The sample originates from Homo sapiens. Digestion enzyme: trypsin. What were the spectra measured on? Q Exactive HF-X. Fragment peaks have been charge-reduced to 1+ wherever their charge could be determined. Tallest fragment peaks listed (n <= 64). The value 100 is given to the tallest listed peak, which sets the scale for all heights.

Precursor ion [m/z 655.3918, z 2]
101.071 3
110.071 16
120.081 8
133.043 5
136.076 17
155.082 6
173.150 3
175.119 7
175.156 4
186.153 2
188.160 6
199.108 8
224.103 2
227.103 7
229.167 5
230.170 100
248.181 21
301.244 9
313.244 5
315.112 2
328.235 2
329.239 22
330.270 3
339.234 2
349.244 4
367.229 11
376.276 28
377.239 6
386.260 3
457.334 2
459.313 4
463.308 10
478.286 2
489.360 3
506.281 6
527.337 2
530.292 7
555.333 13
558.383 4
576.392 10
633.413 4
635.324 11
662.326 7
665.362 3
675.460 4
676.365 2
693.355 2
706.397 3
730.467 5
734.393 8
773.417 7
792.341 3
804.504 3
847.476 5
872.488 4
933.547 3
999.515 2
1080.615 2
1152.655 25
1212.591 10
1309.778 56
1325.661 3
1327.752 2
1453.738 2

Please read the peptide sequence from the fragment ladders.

The precursor appears at m/z 655.3918 with charge 2+; its neutral mass is 1308.769 Da.

Take water plus a proton (19.018) as the start and read the y series from the C-terminus:
y1 376.276: +357.258 = K(+229.16)
y2 463.308: +87.032 = S
y3 576.392: +113.084 = L/I
y4 675.460: +99.068 = V
y5 804.504: +129.044 = E
y6 933.547: +129.043 = E
Gap between the last y ion and the whole peptide (MH+): 376.23 = F with the terminal +229.16

b ions, from the N-terminus, starting at a proton (1.007):
b1 377.239: +376.232 = F with the terminal +229.16
b2 506.281: +129.042 = E
b3 635.324: +129.043 = E
b4 734.393: +99.069 = V
b5 847.476: +113.083 = L/I
Delta (MH+ - H2O - last b): 444.29 = a gap, perhaps K(+229.16) + S

The peptide comes out as [+229.1629]-FEEVLSK[+229.1629], calculated mass 1308.769 Da. Note that the steps do not separate L from I.

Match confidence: high
Matched peaks:
  120.081 F immonium
  230.170 intact tag
  349.244 a1
  376.276 y1
  377.239 b1
  463.308 y2
  478.286 a2
  506.281 b2
  558.383 y3-H2O
  576.392 y3
  635.324 b3
  675.460 y4
  706.397 a4
  734.393 b4
  804.504 y5
  847.476 b5
  933.547 y6
  1309.778 precursor